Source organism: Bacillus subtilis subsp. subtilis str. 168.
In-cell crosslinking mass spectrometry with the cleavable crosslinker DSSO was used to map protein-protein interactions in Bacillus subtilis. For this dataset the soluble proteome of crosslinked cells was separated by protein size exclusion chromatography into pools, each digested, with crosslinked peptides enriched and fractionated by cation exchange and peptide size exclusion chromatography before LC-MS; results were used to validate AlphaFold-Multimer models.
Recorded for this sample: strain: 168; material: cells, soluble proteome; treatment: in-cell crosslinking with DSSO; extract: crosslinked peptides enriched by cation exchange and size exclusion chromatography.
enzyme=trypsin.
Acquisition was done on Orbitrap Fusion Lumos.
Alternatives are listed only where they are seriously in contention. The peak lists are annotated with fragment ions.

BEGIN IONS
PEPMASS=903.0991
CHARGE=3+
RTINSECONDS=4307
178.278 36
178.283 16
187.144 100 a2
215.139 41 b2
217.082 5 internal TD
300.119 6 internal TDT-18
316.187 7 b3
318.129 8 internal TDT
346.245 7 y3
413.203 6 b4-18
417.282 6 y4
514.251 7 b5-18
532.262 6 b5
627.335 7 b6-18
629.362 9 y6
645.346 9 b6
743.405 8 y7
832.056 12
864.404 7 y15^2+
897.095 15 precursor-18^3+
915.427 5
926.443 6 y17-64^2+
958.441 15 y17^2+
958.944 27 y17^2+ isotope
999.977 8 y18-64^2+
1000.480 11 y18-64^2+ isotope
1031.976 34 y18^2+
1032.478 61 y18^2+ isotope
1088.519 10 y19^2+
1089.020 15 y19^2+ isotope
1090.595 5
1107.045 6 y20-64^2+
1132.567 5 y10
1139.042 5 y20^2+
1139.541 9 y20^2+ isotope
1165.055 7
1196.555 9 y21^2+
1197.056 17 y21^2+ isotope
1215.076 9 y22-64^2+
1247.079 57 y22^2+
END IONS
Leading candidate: TITDTLFSTAM(+15.99)ETFM(+15.99)LENPDAAKK 0.99
Modifications: oxidation on M11 and oxidation on M15
Explained intensity: 87%
Cleavages seen: 12 of 23
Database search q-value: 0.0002
Organism: Bacillus subtilis
Neutral mass: 2706.275 Da
Stretches of unproven order: T1-I2, S8-T9, A10-F14, M15-E17, P19-D20, A22-K24